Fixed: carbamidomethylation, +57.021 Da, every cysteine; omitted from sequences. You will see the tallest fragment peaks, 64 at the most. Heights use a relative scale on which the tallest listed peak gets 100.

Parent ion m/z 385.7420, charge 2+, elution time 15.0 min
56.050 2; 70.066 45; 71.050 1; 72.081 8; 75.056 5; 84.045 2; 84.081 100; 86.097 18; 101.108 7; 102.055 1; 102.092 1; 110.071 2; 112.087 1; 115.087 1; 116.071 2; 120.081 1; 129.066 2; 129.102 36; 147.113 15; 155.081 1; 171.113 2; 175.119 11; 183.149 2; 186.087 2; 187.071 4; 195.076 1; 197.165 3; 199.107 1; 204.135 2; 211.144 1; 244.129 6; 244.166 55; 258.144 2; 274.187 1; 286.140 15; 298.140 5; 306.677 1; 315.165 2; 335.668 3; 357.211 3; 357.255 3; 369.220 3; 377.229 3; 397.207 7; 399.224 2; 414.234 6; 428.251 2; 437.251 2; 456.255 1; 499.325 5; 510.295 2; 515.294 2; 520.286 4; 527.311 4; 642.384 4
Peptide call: KDAVIPK (confidence 99%)
Chemical formula: C35H63N9O10 | Error: -0.4 ppm | Bonds covered: 6 of 6 | Order not fixed by the main ion series: none
Annotated peaks: 70.07 imm. P; 72.08 imm. V; 84.08 imm. K-NH3; 86.10 imm. L/I; 101.11 a1; 129.10 y1-H2O; 147.11 y1; 171.11 internal AV; 183.15 internal IP-CO; 187.07 internal DA; 199.11 b4-NH3++; 211.14 internal IP; 244.13 b2; 244.17 y2; 286.14 internal DAV; 298.14 b3-NH3; 315.17 b3; 357.26 y3; 377.23 parent-NH3++; 397.21 b4-NH3; 399.22 internal DAVI; 414.23 b4; 499.33 a5; 510.30 b5-NH3; 527.31 b5; 642.38 y6

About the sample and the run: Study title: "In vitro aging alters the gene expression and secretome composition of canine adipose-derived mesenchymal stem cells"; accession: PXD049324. Source organism: Canis lupus familiaris. Conditions of this sample: strain: adipose-derived mesenchymal stem cells; material: secretome (conditioned culture medium); health: healthy donor; medium: serum-free DMEM low glucose, 48 h; extract: TCA/deoxycholate protein precipitation, trypsin digest. Cleaved with trypsin. Acquisition instrument: Q Exactive Plus.